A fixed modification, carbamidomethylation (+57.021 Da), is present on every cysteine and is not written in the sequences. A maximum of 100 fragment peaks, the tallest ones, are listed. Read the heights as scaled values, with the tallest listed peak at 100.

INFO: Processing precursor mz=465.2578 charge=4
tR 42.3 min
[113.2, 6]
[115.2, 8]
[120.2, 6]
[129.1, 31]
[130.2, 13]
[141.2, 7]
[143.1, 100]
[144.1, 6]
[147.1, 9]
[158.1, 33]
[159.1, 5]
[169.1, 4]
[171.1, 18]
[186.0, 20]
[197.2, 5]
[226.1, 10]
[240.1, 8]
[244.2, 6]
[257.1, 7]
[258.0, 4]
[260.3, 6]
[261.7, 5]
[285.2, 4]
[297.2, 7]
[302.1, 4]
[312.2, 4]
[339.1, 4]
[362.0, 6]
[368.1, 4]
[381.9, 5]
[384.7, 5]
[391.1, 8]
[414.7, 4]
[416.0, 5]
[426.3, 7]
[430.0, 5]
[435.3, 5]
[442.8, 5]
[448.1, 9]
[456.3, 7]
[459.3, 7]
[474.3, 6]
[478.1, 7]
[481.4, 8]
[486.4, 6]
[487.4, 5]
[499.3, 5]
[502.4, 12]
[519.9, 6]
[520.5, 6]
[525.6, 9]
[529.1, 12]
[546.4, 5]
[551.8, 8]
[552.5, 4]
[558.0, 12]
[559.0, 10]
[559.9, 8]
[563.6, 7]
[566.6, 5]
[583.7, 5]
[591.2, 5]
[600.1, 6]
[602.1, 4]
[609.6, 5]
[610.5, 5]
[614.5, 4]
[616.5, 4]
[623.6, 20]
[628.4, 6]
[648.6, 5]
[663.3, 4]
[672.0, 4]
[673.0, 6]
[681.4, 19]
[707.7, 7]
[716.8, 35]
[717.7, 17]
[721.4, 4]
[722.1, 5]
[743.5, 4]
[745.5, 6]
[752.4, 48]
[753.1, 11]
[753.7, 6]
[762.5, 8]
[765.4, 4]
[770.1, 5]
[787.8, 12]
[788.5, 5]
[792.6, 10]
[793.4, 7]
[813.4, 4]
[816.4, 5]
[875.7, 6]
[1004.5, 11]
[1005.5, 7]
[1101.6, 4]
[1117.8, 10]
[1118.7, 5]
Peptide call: AVNAAADKLEINKEMLK [99%]
Modifications: none
Calculated monoisotopic mass: 1857.0030 Da
Precursor error: -0.5 ppm
Share of listed intensity explained: 37%
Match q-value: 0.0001
Precursor neutral mass: 1857.002 Da
Peak labels:
ion	m/z
y1-H2O	129.1
a2	143.1
y1	147.1
b2	171.1
y2	260.3
b3	285.2
y3	391.1
y14+++	525.6
y10++	623.6
y12++	716.8
y13++	752.4
y6	762.5
y14++	787.8
y8	1004.5
y8 isotope	1005.5
y9	1117.8
y9 isotope	1118.7

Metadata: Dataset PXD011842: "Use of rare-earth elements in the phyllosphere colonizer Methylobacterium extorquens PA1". Organism: Methylorubrum extorquens PA1. The sample: strain: PA1; material: bacterial cells. The peptides come from proteins digested with trypsin. The instrument in this experiment was Orbitrap Fusion; ions were fragmented by HCD. Expect fragment mass errors of up to 0.5 m/z.